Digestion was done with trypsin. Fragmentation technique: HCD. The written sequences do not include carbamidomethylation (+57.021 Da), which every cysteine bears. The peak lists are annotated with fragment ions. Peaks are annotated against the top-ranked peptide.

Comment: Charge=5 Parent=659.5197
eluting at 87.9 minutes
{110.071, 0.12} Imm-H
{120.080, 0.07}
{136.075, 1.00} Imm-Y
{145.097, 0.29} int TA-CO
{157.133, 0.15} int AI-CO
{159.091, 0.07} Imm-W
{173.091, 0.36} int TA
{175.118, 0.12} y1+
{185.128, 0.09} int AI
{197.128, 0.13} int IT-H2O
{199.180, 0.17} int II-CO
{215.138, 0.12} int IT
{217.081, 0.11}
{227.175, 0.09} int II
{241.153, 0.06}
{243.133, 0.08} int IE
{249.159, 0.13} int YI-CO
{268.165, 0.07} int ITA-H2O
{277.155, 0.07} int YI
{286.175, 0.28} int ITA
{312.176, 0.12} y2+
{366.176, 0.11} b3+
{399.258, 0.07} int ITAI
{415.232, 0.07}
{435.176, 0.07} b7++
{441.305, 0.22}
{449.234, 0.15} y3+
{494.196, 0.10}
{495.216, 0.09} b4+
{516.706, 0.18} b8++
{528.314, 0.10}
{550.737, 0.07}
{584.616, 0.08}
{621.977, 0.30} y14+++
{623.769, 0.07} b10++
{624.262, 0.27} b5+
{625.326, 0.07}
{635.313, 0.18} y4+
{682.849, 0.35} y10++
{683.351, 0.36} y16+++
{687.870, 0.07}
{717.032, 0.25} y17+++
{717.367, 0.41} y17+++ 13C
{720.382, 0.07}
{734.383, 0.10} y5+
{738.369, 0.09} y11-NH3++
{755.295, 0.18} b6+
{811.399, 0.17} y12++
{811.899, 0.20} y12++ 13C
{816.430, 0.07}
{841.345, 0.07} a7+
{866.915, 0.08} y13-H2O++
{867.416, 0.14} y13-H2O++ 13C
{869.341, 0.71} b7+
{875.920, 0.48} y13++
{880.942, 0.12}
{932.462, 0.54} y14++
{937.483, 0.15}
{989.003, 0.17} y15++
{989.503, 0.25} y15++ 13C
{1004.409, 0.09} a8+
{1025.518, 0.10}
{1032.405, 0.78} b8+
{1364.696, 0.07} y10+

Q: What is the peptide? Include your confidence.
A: DLHEEMNYITAIIEEQPKNYQVWHHR
Reliability: confident, 99%